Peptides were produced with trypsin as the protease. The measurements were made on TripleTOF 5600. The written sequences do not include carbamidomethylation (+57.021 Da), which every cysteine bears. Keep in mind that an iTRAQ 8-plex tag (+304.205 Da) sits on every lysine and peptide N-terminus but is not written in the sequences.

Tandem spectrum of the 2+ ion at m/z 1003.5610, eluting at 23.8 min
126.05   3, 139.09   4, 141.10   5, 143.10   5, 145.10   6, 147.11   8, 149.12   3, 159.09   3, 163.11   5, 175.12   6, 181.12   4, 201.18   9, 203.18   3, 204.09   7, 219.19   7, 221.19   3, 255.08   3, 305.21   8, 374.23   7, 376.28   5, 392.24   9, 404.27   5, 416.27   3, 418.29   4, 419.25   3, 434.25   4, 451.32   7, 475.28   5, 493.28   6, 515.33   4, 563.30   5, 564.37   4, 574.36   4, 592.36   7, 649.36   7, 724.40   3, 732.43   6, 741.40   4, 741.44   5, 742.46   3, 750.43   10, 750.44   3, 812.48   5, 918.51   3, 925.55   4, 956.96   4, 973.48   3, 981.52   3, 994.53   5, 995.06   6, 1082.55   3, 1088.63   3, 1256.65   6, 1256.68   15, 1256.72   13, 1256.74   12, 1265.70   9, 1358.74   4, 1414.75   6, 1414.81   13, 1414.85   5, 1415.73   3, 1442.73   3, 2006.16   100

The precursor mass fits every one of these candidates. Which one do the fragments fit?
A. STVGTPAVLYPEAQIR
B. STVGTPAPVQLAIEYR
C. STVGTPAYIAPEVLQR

Option C. b and y ions with a match: 9 for A, 9 for B and 13 for C.

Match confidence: high
Explained peaks:
y1+ 175.12
tag ion 305.21
b1+ 392.24
b2-H2O+ 475.28
b2+ 493.28
y4+ 515.33
a3+ 564.37
b3+ 592.36
y6-NH3+ 724.40
b5-H2O+ 732.43
b5+ 750.43
y7+ 812.48
b7+ 918.51
y8+ 925.55
prec-NH3++ 995.06
y9+ 1088.63
y11+ 1256.72
b10+ 1265.70
y13+ 1414.75